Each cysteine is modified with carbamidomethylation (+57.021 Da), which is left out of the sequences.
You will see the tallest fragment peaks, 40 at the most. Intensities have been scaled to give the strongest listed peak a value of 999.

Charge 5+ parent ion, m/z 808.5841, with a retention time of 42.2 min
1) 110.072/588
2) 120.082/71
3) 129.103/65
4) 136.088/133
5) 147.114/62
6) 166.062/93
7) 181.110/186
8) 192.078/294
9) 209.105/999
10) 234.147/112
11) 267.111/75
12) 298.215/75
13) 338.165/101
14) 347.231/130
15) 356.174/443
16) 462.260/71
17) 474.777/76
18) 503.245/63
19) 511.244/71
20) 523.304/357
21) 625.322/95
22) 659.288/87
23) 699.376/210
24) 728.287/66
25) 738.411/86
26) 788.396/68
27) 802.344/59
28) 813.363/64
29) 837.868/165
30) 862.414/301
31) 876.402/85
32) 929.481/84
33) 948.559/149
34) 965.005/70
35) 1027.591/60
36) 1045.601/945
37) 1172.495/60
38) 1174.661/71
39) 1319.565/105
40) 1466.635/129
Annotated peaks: 147.11 y1 +K; 234.15 y2 +S; 347.23 y3 +L; 462.26 y4 +D; 625.32 y5 +Y; 738.41 y6 +L; 474.78 y8++ +PL; 1045.60 y9 +P; 523.30 y9++; 965.01 y18++; 129.10 y1-H2O; 1027.59 y9-H2O; 699.38 internal PPLLYD; 110.07 H immonium; 120.08 F immonium
Rank 1: [Acetyl]-HFFTQGSAHSDTTADPACHASSSLTAHEPPLLYDLSK, good
Intensity explained: 43% | Source protein: Arylsulfatase A (ARSA, P15289) | Observed mass: 4037.884 Da | Order taken from the database: H1-H19, A20-E28, P30-L31

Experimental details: The sample material stems from Homo sapiens. Fragmentation method: HCD.